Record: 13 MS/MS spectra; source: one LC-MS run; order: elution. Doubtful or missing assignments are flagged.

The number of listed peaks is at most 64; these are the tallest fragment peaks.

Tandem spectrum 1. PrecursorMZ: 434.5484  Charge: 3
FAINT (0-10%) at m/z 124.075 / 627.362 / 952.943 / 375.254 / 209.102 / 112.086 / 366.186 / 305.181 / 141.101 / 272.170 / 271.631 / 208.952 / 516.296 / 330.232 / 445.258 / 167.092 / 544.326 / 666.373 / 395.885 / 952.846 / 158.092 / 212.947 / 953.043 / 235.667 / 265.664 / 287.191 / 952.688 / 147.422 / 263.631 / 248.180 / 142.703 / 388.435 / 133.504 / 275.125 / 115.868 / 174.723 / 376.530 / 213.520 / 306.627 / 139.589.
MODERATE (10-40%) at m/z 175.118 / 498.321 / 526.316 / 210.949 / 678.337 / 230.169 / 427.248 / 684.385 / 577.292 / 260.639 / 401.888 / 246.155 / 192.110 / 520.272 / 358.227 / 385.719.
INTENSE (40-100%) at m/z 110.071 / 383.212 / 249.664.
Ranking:
1. (+229.16)-GAS(+79.97)VTGHHAR, 80%
2. (+229.16)-GASVT(+79.97)GHHAR, 20%
The site of the modification is ambiguous.
Peak annotations (best match): [(110.071, "immonium H"), (383.212, "y3"), (175.118, "y1"), (526.316, "b4-H3PO4"), (678.337, "y6"), (230.169, "whole tag"), (427.248, "b3-H3PO4"), (684.385, "b6-H3PO4"), (577.292, "y5"), (260.639, "y4(2+)"), (401.888, "parent-H3PO4(3+)"), (246.155, "y2"), (192.110, "y3(2+)"), (520.272, "y4"), (358.227, "b2"), (627.362, "b5-H3PO4"), (209.102, "internal HA"), (112.086, "immonium R-NH3"), (366.186, "y3-NH3"), (330.232, "a2"), (158.092, "y1-NH3"), (287.191, "b1"), (275.125, "internal HH")]

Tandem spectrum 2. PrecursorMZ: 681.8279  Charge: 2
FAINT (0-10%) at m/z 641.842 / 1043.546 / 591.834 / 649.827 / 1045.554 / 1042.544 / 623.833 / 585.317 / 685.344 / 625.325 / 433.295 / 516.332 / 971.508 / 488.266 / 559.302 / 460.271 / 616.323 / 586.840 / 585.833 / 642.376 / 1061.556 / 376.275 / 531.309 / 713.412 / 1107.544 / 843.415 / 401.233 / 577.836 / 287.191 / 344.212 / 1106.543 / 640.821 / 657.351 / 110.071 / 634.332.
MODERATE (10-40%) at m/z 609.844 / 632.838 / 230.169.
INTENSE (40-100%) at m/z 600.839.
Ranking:
1. (+229.16)-GGGSAGS(+79.97)M(+15.99)GK(+229.16), 90%
Formula: C46[13C]8H94N13[15N]2O21PS
Cleavages seen: 8 of 9
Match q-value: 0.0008
Residues whose order the peaks leave open: S7-M8
Peak annotations: [(632.838, "parent-H3PO4(2+)"), (230.169, "whole tag"), (649.827, "parent-CH4SO(2+)"), (685.344, "b7-H3PO4"), (433.295, "y2"), (516.332, "y3-CH4SO"), (488.266, "b4"), (559.302, "b5"), (460.271, "a4"), (616.323, "b6"), (376.275, "y1"), (531.309, "a5"), (401.233, "b3"), (287.191, "b1"), (344.212, "b2")]

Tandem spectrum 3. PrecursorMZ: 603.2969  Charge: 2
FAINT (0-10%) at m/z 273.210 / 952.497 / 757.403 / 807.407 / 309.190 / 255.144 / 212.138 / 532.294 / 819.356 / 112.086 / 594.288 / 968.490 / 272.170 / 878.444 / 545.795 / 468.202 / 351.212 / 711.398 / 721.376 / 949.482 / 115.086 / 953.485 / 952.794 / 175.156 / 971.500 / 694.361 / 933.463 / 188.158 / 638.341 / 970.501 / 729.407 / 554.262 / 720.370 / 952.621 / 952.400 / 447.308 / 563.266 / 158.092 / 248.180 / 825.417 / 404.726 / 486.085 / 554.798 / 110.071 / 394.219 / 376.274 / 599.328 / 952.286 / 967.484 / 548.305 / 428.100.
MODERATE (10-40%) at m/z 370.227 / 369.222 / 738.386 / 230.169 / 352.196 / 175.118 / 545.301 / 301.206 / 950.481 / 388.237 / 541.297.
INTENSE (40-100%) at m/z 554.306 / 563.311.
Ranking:
1. (+229.16)-AS(+79.97)PNGTPPR, 99%
Formula: C45[13C]4H82N14[15N]O18P
Cleavages seen: 5 of 8
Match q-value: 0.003
Residues whose order the peaks leave open: P3-T6
Peak annotations: [(554.306, "parent-H3PO4(2+)"), (370.227, "b2-H3PO4"), (369.222, "y3"), (738.386, "y7"), (230.169, "whole tag"), (352.196, "y3-NH3"), (175.118, "y1"), (301.206, "b1"), (273.210, "a1"), (807.407, "y8-H3PO4"), (255.144, "y2-NH3"), (819.356, "b6-H2O"), (112.086, "immonium R-NH3"), (594.288, "parent-H2O(2+)"), (272.170, "y2"), (468.202, "b2"), (351.212, "y3-H2O"), (638.341, "b5-H3PO4"), (720.370, "y7-H2O"), (158.092, "y1-NH3")]

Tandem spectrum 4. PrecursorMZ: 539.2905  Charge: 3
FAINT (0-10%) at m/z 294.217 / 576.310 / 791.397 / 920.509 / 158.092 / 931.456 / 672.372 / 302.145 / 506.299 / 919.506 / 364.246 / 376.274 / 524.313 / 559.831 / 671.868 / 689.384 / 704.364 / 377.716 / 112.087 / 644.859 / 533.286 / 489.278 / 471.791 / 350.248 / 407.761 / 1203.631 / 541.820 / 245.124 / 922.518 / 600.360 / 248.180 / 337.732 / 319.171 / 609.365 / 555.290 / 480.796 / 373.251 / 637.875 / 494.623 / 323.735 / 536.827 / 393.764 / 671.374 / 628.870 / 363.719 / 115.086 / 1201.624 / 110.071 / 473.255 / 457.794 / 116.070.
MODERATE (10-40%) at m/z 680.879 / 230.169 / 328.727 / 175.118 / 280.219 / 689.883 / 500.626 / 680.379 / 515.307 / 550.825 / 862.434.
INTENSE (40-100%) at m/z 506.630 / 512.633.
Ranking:
1. (+229.16)-K(+229.16)S(+79.97)ASQSAVGSR, 99%
Formula: C58[13C]8H117N18[15N]2O24P
Cleavages seen: 8 of 10
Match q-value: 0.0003
Residues whose order the peaks leave open: A7-V8, G9-S10
Peak annotations: [(506.630, "parent-H3PO4(3+)"), (230.169, "whole tag"), (328.727, "b2-H3PO4(2+)"), (175.118, "y1"), (515.307, "b6-H3PO4(2+)"), (550.825, "b7-H3PO4(2+)"), (862.434, "y9"), (294.217, "b1(2+)"), (576.310, "y6"), (791.397, "y8"), (158.092, "y1-NH3"), (931.456, "y10-H3PO4"), (302.145, "y3-NH3"), (364.246, "b3-H3PO4(2+)"), (704.364, "y7"), (377.716, "b2(2+)"), (112.087, "immonium R-NH3"), (533.286, "parent-H2O(3+)"), (489.278, "y5"), (471.791, "b5-H3PO4(2+)"), (407.761, "b4-H3PO4(2+)"), (245.124, "y2-NH3"), (600.360, "b8-H3PO4(2+)"), (319.171, "y3"), (555.290, "b6-H2O(2+)"), (628.870, "b9-H3PO4(2+)")]

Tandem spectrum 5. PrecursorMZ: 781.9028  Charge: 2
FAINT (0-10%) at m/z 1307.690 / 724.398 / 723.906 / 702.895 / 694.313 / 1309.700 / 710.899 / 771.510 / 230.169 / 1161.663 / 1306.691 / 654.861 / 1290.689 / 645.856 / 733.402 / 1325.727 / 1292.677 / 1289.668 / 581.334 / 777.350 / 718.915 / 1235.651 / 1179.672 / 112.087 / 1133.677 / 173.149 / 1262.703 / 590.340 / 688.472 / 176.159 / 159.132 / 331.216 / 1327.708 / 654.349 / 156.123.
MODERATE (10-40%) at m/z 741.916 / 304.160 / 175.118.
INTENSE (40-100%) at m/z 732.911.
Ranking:
1. (+229.16)-TK(+229.16)T(+79.97)GGFEER, 99%
Formula: C59[13C]8H110N15[15N]2O23P
Cleavages seen: 5 of 8
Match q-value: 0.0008
Residues whose order the peaks leave open: G4-E7
Peak annotations: [(732.911, "parent-H3PO4(2+)"), (304.160, "y2"), (175.118, "y1"), (694.313, "y6"), (771.510, "b3-H3PO4"), (230.169, "whole tag"), (1161.663, "b7-H3PO4"), (645.856, "b8-H3PO4(2+)"), (581.334, "b7-H3PO4(2+)"), (777.350, "y7-H3PO4"), (112.087, "immonium R-NH3"), (688.472, "b2"), (331.216, "b1")]

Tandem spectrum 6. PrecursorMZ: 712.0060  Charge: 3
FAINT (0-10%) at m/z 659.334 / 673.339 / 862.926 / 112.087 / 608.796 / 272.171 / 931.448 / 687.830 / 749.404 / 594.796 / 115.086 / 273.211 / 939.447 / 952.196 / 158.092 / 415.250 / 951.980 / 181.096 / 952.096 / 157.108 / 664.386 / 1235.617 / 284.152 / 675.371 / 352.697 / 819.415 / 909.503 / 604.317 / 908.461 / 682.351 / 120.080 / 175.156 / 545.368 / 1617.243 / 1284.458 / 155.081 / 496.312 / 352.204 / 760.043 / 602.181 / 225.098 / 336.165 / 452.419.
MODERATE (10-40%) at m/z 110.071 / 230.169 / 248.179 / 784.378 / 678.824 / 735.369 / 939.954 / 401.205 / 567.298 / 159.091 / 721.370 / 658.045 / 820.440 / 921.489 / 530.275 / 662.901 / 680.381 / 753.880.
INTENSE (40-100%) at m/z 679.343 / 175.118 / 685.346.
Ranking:
1. (+229.16)-GQDRDWQTAS(+79.97)LPASHR, 99%
Formula: C84[13C]4H138N28[15N]O31P
Cleavages seen: 7 of 15
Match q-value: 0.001
Residues whose order the peaks leave open: G1-Q2, R4-D5, W6-T8, A9-S10, P12-H15
Peak annotations: [(679.343, "parent-H3PO4(3+)"), (175.118, "y1"), (110.071, "immonium H"), (230.169, "whole tag"), (784.378, "b5-NH3"), (678.824, "b10-H3PO4(2+)"), (735.369, "b11-H3PO4(2+)"), (401.205, "b5(2+)"), (567.298, "y5"), (159.091, "immonium W"), (820.440, "y8-H3PO4"), (921.489, "y9-H3PO4"), (530.275, "b3"), (680.381, "y6"), (753.880, "y13-H3PO4(2+)"), (862.926, "b14-H3PO4(2+)"), (112.087, "immonium R-NH3"), (608.796, "b8(2+)"), (749.404, "y7-H3PO4"), (158.092, "y1-NH3"), (415.250, "b2"), (157.108, "y1-H2O"), (1235.617, "y11-H3PO4"), (284.152, "y5(2+)"), (819.415, "b13-H3PO4(2+)"), (225.098, "internal SH")]

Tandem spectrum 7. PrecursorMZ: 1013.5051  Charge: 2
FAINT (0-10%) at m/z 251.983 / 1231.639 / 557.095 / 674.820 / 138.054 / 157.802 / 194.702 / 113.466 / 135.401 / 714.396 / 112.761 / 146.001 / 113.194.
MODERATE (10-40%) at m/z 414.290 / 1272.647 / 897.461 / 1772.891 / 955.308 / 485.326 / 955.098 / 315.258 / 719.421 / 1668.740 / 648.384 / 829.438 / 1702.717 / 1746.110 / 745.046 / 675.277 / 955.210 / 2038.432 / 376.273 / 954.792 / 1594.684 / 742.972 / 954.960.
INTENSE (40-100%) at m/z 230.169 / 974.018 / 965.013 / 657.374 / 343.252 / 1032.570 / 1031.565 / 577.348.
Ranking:
1. (+229.16)-IAAGDGNS(+79.97)PSGAAAGGSK(+229.16), 99%
Formula: C75[13C]8H139N22[15N]2O32P
Cleavages seen: 10 of 17
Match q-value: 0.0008
Residues whose order the peaks leave open: G4-D5, N7-S8, P9-A12, G15-S17
Peak annotations: [(230.169, "whole tag"), (657.374, "b5"), (343.252, "b1"), (1032.570, "y10+i"), (1031.565, "y10"), (577.348, "y4"), (414.290, "b2"), (897.461, "b8-H3PO4"), (485.326, "b3"), (315.258, "a1"), (719.421, "y6"), (648.384, "y5"), (376.273, "y1"), (1594.684, "y16-H2O"), (714.396, "b6")]

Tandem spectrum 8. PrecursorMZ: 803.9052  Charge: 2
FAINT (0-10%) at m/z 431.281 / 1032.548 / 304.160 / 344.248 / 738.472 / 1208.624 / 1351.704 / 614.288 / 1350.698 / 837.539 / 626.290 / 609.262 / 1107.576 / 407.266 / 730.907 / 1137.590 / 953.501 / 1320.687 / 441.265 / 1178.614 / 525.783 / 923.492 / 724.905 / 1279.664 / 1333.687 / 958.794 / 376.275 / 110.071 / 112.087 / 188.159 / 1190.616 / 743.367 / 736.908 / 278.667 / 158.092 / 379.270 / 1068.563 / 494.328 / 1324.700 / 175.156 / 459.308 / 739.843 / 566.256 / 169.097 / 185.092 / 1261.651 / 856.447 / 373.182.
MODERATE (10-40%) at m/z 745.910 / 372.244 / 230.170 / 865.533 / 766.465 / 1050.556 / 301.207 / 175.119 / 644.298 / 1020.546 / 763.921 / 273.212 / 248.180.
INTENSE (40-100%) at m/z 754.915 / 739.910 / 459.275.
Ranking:
1. (+229.16)-AASPPLVPSSS(+79.97)ER, 60%
2. (+229.16)-AASPPLVPS(+79.97)SSER, 20%
3. (+229.16)-AASPPLVPSS(+79.97)SER, 15%
The site of the modification is ambiguous.
Peak annotations (best match): [(754.915, "parent-H3PO4(2+)"), (459.275, "b3"), (372.244, "b2"), (230.170, "whole tag"), (865.533, "b7"), (766.465, "b6"), (1050.556, "y10-H3PO4"), (301.207, "b1"), (175.119, "y1"), (644.298, "y6-H3PO4"), (273.212, "a1"), (431.281, "a3"), (304.160, "y2"), (344.248, "a2"), (738.472, "a6"), (1208.624, "y12-H3PO4"), (837.539, "a7"), (407.266, "internal PPLV"), (1137.590, "y11-H3PO4"), (953.501, "y9-H3PO4"), (441.265, "b3-H2O"), (525.783, "y10-H3PO4(2+)"), (112.087, "immonium R-NH3"), (743.367, "y7-H3PO4"), (158.092, "y1-NH3"), (566.256, "y10-NH3(2+)"), (185.092, "internal SP"), (856.447, "y8-H3PO4"), (373.182, "y3-H3PO4")]

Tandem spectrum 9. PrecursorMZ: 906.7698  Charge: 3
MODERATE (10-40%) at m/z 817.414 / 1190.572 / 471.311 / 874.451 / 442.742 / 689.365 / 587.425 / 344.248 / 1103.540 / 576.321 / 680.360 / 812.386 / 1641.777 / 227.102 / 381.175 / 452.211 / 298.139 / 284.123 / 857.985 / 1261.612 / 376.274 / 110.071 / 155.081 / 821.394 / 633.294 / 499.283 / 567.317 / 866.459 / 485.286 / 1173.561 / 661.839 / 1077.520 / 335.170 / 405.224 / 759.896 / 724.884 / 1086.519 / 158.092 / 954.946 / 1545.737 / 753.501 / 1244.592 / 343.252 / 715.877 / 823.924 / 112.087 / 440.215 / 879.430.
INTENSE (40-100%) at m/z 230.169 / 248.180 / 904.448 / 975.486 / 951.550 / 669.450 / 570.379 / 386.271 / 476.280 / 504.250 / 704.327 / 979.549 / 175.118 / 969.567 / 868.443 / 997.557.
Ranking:
1. (+229.16)-RPS(+79.97)QEGLPGPEASQASLAESQGGR, 99%
Formula: C106[13C]4H182N34[15N]O43P
Cleavages seen: 12 of 23
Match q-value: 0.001
Residues whose order the peaks leave open: P2-L7, P8-E11, S20-G23
Peak annotations: [(230.169, "whole tag"), (904.448, "y9"), (975.486, "y10"), (386.271, "b1"), (504.250, "y5"), (704.327, "y7"), (979.549, "b7-H3PO4"), (175.118, "y1"), (817.414, "y8"), (1190.572, "y12"), (1103.540, "y11"), (680.360, "b11-H3PO4(2+)"), (812.386, "y17-H2O(2+)"), (1641.777, "y17"), (227.102, "internal PE"), (381.175, "internal PGPE"), (452.211, "internal PGPEA"), (298.139, "internal PEA"), (284.123, "internal GPE"), (1261.612, "y13"), (155.081, "internal PG"), (821.394, "y17(2+)"), (633.294, "y6"), (567.317, "b9-H3PO4(2+)"), (866.459, "b6-H3PO4"), (1077.520, "b7"), (405.224, "b5-H3PO4(2+)"), (1086.519, "y11-NH3"), (158.092, "y1-NH3"), (1244.592, "y13-NH3"), (715.877, "b12-H3PO4(2+)"), (112.087, "immonium R-NH3")]

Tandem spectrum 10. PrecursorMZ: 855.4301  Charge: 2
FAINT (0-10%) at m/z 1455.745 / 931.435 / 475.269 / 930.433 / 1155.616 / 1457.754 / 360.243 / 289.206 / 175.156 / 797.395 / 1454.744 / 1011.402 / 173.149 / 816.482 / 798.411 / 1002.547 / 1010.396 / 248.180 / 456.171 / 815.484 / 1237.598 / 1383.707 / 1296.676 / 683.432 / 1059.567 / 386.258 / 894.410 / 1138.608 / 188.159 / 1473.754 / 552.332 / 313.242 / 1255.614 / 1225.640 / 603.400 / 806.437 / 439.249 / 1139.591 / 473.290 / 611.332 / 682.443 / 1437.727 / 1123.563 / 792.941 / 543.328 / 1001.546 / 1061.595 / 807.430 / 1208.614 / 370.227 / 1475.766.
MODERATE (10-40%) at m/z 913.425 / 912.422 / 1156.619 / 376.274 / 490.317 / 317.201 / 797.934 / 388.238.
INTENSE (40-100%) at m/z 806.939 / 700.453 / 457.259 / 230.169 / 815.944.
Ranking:
1. (+229.16)-SAS(+79.97)PGGEDPLNK(+229.16), 99%
Formula: C64[13C]8H119N16[15N]2O27P
Cleavages seen: 9 of 11
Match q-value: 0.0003
Residues whose order the peaks leave open: P4-G5, G6-E7
Peak annotations: [(700.453, "y4"), (457.259, "b3-H3PO4"), (230.169, "whole tag"), (912.422, "b8-H3PO4"), (376.274, "y1"), (490.317, "y2"), (317.201, "b1"), (388.238, "b2"), (1155.616, "y9"), (360.243, "a2"), (289.206, "a1"), (797.395, "b7-H3PO4"), (1011.402, "b8+i"), (1010.396, "b8"), (456.171, "internal PGGED"), (815.484, "y5"), (683.432, "y4-NH3"), (603.400, "y3"), (806.437, "parent-H3PO4(2+)"), (473.290, "y2-NH3"), (611.332, "b5-H3PO4"), (682.443, "y4-H2O"), (1001.546, "y7"), (370.227, "b2-H2O")]

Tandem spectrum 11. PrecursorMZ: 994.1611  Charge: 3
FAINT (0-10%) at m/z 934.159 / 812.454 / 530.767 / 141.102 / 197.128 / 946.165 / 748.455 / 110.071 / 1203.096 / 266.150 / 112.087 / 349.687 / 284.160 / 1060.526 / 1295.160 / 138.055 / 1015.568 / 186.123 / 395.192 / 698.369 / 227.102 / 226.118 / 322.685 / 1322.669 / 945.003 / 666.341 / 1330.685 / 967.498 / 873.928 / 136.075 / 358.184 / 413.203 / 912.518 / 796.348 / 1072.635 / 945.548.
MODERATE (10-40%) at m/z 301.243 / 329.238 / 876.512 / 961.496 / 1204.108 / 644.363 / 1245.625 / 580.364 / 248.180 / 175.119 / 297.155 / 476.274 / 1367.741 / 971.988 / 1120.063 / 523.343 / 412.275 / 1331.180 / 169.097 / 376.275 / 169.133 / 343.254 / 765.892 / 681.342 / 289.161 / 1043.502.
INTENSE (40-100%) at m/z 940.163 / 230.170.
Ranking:
1. (+229.16)-VM(+15.99)PAPAQPVSEAQSAISFQPSRS(+79.97)NR, 85%
2. (+229.16)-VM(+15.99)PAPAQPVSEAQSAISFQPS(+79.97)RSNR, 15%
The site of the modification is ambiguous.
Formula: C121[13C]4H204N36[15N]O43PS
Cleavages seen: 7 of 24
Residues whose order the peaks leave open: P3-A4, P5-A6, Q7-Q19, P20-S23
Peak annotations (best match): [(230.170, "whole tag"), (301.243, "a1"), (329.238, "b1"), (876.512, "b7-CH4SO"), (961.496, "parent-H3PO4(3+)"), (1204.108, "y23-H3PO4(2+)"), (644.363, "b4"), (580.364, "b4-CH4SO"), (175.119, "y1"), (297.155, "internal PAQ"), (476.274, "b2"), (971.988, "y18-H3PO4(2+)"), (1120.063, "y21-H3PO4(2+)"), (412.275, "b2-CH4SO"), (765.892, "y14-H3PO4(2+)"), (289.161, "y2"), (812.454, "b6"), (530.767, "y9-H3PO4(2+)"), (748.455, "b6-CH4SO"), (266.150, "internal PAP"), (112.087, "immonium R-NH3"), (349.687, "y6-H3PO4(2+)"), (284.160, "internal PVS"), (1060.526, "y9-H3PO4"), (698.369, "y6-H3PO4"), (666.341, "y12-H3PO4(2+)"), (873.928, "y16-H3PO4(2+)"), (358.184, "y3-H3PO4"), (413.203, "internal PVSE"), (796.348, "y6"), (1072.635, "b9-CH4SO")]

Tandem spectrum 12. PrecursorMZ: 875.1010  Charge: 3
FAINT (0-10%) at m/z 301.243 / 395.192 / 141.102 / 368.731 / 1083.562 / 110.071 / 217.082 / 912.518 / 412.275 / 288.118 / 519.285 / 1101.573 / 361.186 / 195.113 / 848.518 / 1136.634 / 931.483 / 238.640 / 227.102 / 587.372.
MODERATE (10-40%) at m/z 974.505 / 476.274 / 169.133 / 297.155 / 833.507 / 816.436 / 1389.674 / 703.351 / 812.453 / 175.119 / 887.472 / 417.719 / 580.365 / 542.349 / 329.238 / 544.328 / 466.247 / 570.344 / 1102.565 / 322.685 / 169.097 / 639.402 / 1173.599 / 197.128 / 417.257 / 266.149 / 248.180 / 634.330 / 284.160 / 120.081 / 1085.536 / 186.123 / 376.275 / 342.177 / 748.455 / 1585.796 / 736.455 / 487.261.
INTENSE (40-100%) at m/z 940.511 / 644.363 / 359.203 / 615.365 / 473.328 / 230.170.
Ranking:
1. (+229.16)-VM(+15.99)PAPAQPVSEAQSAIS(+79.97)FQPSR, 99%
Formula: C108[13C]4H181N29[15N]O38PS
Cleavages seen: 10 of 21
Residues whose order the peaks leave open: P3-A4, P5-A6, P8-V9, S10-S17, P20-S21
Peak annotations: [(940.511, "b7"), (644.363, "b4"), (359.203, "y3"), (230.170, "whole tag"), (974.505, "y9-H3PO4"), (476.274, "b2"), (169.133, "internal PV-CO"), (297.155, "internal PAQ"), (816.436, "y7-H3PO4"), (1389.674, "y13-H3PO4"), (703.351, "y6-H3PO4"), (812.453, "b6"), (175.119, "y1"), (887.472, "y8-H3PO4"), (580.365, "b4-CH4SO"), (329.238, "b1"), (1102.565, "y10-H3PO4"), (169.097, "internal PA"), (1173.599, "y11-H3PO4"), (197.128, "internal PV"), (266.149, "internal PAP"), (634.330, "y5"), (284.160, "internal PVS"), (120.081, "immonium F"), (342.177, "y3-NH3"), (748.455, "b6-CH4SO"), (1585.796, "y15-H3PO4"), (487.261, "y4"), (301.243, "a1"), (141.102, "internal PA-CO"), (217.082, "internal SE"), (912.518, "a7"), (412.275, "b2-CH4SO"), (288.118, "internal SEA"), (1136.634, "b9")]

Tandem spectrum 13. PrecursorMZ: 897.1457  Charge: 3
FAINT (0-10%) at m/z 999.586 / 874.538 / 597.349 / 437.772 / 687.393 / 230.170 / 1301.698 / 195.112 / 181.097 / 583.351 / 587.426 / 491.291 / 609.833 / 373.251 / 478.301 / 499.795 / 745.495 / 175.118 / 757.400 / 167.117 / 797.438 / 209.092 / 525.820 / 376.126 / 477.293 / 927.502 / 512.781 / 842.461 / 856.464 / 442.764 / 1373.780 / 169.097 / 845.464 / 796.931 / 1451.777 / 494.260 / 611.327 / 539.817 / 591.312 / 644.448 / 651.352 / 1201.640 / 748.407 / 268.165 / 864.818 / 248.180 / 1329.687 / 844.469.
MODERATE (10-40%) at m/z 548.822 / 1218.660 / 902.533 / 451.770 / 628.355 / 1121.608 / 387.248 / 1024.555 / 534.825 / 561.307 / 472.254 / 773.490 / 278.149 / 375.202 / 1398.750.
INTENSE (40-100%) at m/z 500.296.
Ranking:
1. (+229.16)-K(+229.16)GEEPPPPT(+79.97)PPPAVEPLGWR, 99%
Formula: C116[13C]8H192N27[15N]2O35P
Cleavages seen: 15 of 19
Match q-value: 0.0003
Residues whose order the peaks leave open: P8-T9, P16-W19
Peak annotations: [(500.296, "b5(2+)"), (548.822, "b6(2+)"), (1218.660, "y11"), (902.533, "b4"), (451.770, "b4(2+)"), (628.355, "y5"), (1121.608, "y10"), (387.248, "b3(2+)"), (1024.555, "y9"), (561.307, "y10(2+)"), (773.490, "b3"), (1398.750, "y13-H3PO4"), (999.586, "b5"), (874.538, "a4"), (597.349, "b7(2+)"), (687.393, "b9-H3PO4(2+)"), (230.170, "whole tag"), (1301.698, "y12-H3PO4"), (195.112, "internal PP"), (587.426, "b1"), (491.291, "b5-H2O(2+)"), (609.833, "y11(2+)"), (745.495, "a3"), (175.118, "y1"), (757.400, "y6"), (167.117, "internal PP-CO"), (797.438, "y15-H3PO4(2+)+i"), (376.126, "internal PPT(+79.97)"), (927.502, "y8"), (512.781, "y9(2+)"), (856.464, "y7"), (442.764, "b4-H2O(2+)"), (1373.780, "b9-H3PO4"), (169.097, "internal PA"), (845.464, "y16-H3PO4(2+)"), (796.931, "y15-H3PO4(2+)"), (494.260, "internal PPAVE"), (611.327, "y5-NH3"), (539.817, "b6-H2O(2+)"), (591.312, "internal PPPAVE"), (644.448, "b2"), (651.352, "y12-H3PO4(2+)"), (1201.640, "y11-NH3"), (748.407, "y14-H3PO4(2+)"), (268.165, "internal PAV")]

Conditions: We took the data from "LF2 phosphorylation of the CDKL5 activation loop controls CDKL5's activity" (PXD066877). The sample is from Chlamydomonas reinhardtii. The sample: method: TMT 6-plex, Q Exactive Plus. Proteolysis was carried out with trypsin. Dissociation method: HCD.